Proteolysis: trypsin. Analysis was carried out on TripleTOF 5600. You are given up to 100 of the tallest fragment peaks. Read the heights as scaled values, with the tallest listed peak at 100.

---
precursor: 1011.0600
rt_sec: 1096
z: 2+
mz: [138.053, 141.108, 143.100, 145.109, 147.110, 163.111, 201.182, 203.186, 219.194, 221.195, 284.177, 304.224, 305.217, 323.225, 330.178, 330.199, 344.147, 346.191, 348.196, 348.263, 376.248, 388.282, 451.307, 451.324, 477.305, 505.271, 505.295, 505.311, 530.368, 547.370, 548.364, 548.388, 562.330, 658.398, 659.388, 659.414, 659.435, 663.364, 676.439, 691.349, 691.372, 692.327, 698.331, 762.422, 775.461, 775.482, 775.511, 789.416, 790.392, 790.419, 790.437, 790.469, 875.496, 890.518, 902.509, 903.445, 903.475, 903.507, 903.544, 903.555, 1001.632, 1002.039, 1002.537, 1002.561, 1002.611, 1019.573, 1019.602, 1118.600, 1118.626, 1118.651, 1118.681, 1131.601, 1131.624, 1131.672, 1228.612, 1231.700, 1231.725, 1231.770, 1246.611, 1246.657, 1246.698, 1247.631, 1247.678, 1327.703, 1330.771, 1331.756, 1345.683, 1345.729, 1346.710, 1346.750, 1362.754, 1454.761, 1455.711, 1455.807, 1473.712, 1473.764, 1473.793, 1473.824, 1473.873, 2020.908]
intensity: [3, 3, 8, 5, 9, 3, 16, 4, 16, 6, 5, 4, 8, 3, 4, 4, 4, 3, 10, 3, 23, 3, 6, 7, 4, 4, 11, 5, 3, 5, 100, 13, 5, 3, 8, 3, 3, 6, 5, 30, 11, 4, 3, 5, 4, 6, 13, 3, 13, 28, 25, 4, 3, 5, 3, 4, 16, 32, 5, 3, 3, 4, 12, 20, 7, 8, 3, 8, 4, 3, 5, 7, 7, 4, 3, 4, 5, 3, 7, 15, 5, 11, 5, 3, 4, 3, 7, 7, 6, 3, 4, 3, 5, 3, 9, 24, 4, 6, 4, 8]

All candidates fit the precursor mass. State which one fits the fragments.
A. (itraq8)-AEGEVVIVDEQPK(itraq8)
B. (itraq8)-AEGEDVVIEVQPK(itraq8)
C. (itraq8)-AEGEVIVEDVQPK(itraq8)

C = (itraq8)-AEGEVIVEDVQPK(itraq8).

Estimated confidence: 0.99
Peak labels: {"b(1)": 376.248, "y(1)": 451.324, "a(2)": 477.305, "b(2)": 505.295, "y(2)": 548.364, "y(3)-NH3": 659.414, "a(4)": 663.364, "y(3)": 676.439, "b(4)": 691.349, "y(4)": 775.511, "b(5)": 790.419, "y(5)": 890.518, "b(6)": 903.507, "y(6)-NH3": 1002.537, "b(7)": 1002.561, "y(6)": 1019.573, "y(7)": 1118.626, "b(8)": 1131.624, "b(9)-H2O": 1228.612, "y(8)": 1231.725, "b(9)": 1246.657, "b(10)-H2O": 1327.703, "y(9)": 1330.771, "b(10)": 1345.729, "b(11)": 1473.764}